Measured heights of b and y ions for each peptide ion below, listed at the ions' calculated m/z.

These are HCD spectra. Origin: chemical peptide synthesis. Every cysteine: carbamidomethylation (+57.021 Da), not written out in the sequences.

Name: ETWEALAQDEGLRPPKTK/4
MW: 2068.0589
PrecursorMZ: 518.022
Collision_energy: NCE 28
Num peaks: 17
147.113 287 y1
248.160 112 y2
423.570 84 y11+++
447.249 75 y12+++
448.787 111 y8++
513.309 254 y9++
570.361 95 y5
570.822 696 y10++
617.257 116 b5
634.852 637 y11++
647.346 529 y17+++
670.370 999 y12++
726.912 147 y13++
730.341 101 b6
762.431 101 y14++
826.952 50 y15++
1140.637 83 y10

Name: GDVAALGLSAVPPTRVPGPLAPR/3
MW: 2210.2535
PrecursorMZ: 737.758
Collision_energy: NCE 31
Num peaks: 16
272.124 109 b3
343.161 123 b4
414.198 178 b5
527.282 94 b6
584.304 58 b7
629.375 603 y12++
678.909 178 y13++
697.388 36 b8
707.420 62 y7
714.428 215 y14++
757.944 487 y15++
814.486 252 y16++
842.996 999 y17++
899.539 427 y18++
935.057 267 y19++
970.576 115 y20++

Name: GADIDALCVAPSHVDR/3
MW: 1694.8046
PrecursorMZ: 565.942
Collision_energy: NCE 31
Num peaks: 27
129.066 254 b2
175.119 112 y1
244.093 547 b3
263.640 25 y4++
290.146 50 y2
355.683 155 y6++
357.177 50 b4
389.214 46 y3
391.201 116 y7++
440.735 31 y8++
472.204 25 b5
520.751 358 y9++
526.273 48 y4
543.241 27 b6
577.293 187 y10++
612.811 109 y11++
613.305 100 y5
656.325 11 b7
670.325 275 y12++
710.358 999 y6
726.867 72 y13++
781.395 777 y7
784.380 73 y14++
880.464 436 y8
1040.494 345 y9
1153.578 43 y10
1339.642 10 y12

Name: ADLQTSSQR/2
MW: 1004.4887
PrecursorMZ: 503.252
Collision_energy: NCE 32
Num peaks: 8
175.119 122 y1
187.071 144 b2
300.155 104 b3
390.210 93 y3
477.242 292 y4
578.289 999 y5
706.348 501 y6
819.432 184 y7

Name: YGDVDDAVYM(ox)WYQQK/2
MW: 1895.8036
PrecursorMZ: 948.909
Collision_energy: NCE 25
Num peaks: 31
147.113 72 y1
221.092 42 b2
275.171 132 y2
336.119 481 b3
403.230 184 y3
435.187 126 b4
550.214 205 b5
566.293 251 y4
665.241 128 b6
674.306 3 y10++
731.819 6 y11++
736.278 203 b7
752.373 318 y5
781.353 15 y12++
835.347 215 b8
838.867 5 y13++
867.377 18 y14++
899.408 302 y6
1062.471 999 y7
1145.446 64 b10
1161.540 371 y8
1232.577 228 y9
1331.525 53 b11
1347.604 217 y10
1462.631 380 y11
1494.588 47 b12
1561.699 45 y12
1622.647 29 b13
1676.726 12 y13
1733.748 16 y14
1750.705 16 b14

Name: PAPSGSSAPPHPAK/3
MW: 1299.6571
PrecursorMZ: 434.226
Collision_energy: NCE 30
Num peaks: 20
147.113 163 y1
169.097 399 b2
218.150 100 y2
315.203 566 y3
323.687 652 y6++
353.182 42 b4
402.722 36 y8++
410.203 73 b5
452.262 133 y4
497.235 55 b6
518.265 147 y11++
549.314 421 y5
566.791 273 y12++
584.267 167 b7
646.367 999 y6
655.305 98 b8
717.404 98 y7
804.436 77 y8
948.490 81 y10
1035.522 78 y11

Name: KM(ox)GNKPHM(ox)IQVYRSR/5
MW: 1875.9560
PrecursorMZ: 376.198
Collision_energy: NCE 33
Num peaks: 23
175.119 445 y1
209.630 30 y3++
262.151 173 y2
270.474 23 b7+++
276.138 30 b2
291.161 286 y4++
319.486 14 b8+++
333.159 38 b3
336.679 14 b6++
340.696 999 y5++
357.181 67 b9+++
402.545 197 y9+++
404.725 921 y6++
434.896 166 y10+++
461.267 501 y7++
477.594 32 y11+++
478.726 28 b8++
534.785 180 y8++
581.315 39 y4
603.314 65 y9++
651.840 29 y10++
680.384 29 y5
808.442 21 y6

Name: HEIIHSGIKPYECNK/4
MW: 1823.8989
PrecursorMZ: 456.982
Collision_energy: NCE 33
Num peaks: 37
131.081 71 y2++
147.113 369 y1
247.142 50 b4++
261.156 140 y2
267.109 643 b2
315.672 541 b5++
359.188 192 b6++
371.545 99 b10+++
380.193 914 b3
387.698 426 b7++
405.676 434 y6++
421.186 304 y3
425.900 35 b11+++
444.240 202 b8++
444.884 128 y11+++
468.914 108 b12+++
469.724 181 y7++
493.277 999 b4
508.288 144 b9++
522.257 73 b13+++
526.266 28 y8++
550.229 398 y4
556.814 32 b10++
560.272 52 b14+++
563.287 61 y14+++
598.292 506 y10++
630.336 111 b5
638.346 32 b11++
666.822 77 y11++
702.867 50 b12++
713.292 378 y5
717.368 38 b6
723.364 65 y12++
774.389 103 b7
810.345 885 y6
887.473 110 b8
938.440 97 y7

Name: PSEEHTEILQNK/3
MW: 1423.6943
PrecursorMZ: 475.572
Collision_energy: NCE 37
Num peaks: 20
147.113 999 y1
185.092 328 b2
195.111 74 y3++
261.156 765 y2
290.622 267 b5++
314.135 91 b3
341.146 304 b6++
389.214 206 y3
405.667 483 b7++
443.177 271 b4
462.209 175 b8++
491.769 155 y8++
502.298 410 y4
580.236 221 b5
615.382 208 y5
664.328 129 y11++
744.425 124 y6
810.326 208 b7
845.473 219 y7
923.411 203 b8

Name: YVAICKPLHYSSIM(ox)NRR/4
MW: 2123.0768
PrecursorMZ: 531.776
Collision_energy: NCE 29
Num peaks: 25
175.119 40 y1
263.139 227 b2
334.176 59 b3
393.861 15 y9+++
440.227 15 y7++
463.907 24 y11+++
473.265 9 b8++
506.605 26 y12+++
521.759 57 y8++
541.794 8 b9++
559.949 265 y13+++
560.614 154 b14+++
590.288 41 y9++
597.643 175 y14+++
598.629 28 b15+++
621.322 999 y15+++
646.830 17 y10++
654.345 133 y16+++
695.356 459 y11++
705.382 8 y5
735.386 10 b6
759.404 107 y12++
839.419 198 y13++
840.418 90 b14++
895.961 11 y14++

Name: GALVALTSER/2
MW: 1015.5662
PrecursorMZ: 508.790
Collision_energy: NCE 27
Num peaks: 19
129.066 17 b2
175.119 26 y1
242.150 549 b3
303.166 7 y5++
304.162 17 y2
338.685 3 y6++
341.218 136 b4
388.219 26 y7++
391.194 99 y3
412.255 96 b5
444.761 27 y8++
492.241 269 y4
525.340 30 b6
605.325 376 y5
626.387 9 b7
676.362 999 y6
713.419 1 b8
775.431 337 y7
888.515 28 y8

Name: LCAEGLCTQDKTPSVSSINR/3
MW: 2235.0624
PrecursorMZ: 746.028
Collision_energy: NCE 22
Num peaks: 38
175.119 7 y1
274.122 537 b2
289.162 6 y2
345.159 140 b3
402.246 10 y3
430.235 220 y8++
474.202 97 b4
480.759 24 y9++
489.278 21 y4
531.223 28 b5
544.807 28 y10++
576.310 87 y5
602.320 29 y11++
638.787 7 b11++
644.307 51 b6
666.349 19 y12++
689.310 185 b12++
716.873 56 y13++
737.837 24 b13++
762.410 35 y7
781.353 19 b14++
796.888 166 y14++
804.338 17 b7
830.887 21 b15++
853.431 58 y15++
859.463 312 y8
881.941 329 y16++
905.386 7 b8
946.463 276 y17++
960.511 47 y9
974.461 11 b18++
981.981 999 y18++
1033.444 15 b9
1061.996 99 y19++
1088.606 11 y10
1148.471 15 b10
1276.566 11 b11
1377.614 41 b12

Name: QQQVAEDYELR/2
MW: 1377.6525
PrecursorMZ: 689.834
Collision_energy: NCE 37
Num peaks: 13
175.119 405 y1
257.124 269 b2
288.203 571 y2
385.183 81 b3
417.246 79 y3
484.251 6 b4
580.309 799 y4
695.336 340 y5
824.378 310 y6
895.416 999 y7
994.484 447 y8
1122.543 282 y9
1250.601 10 y10

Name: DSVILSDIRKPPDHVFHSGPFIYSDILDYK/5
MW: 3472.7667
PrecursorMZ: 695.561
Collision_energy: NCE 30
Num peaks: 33
147.113 188 y1
203.066 512 b2
302.135 314 b3
310.176 706 y2
415.219 181 b4
425.203 291 y3
427.219 27 y7++
508.750 122 y8++
528.303 44 b5
538.287 472 y4
565.292 83 y9++
638.827 80 y10++
651.371 369 y5
682.025 399 b18+++
687.353 205 y11++
701.032 110 b19+++
718.349 40 y18+++
718.891 72 b13++
733.383 63 b20+++
759.380 85 y13++
766.398 505 y6
782.406 417 b21+++
820.101 197 b22+++
853.430 999 y7
874.455 92 b23+++
941.808 81 b25+++
979.503 85 b26+++
1016.494 557 y8
1020.526 103 y26+++
1022.534 160 b18++
1051.045 54 b19++
1129.578 99 y9
1173.105 65 b21++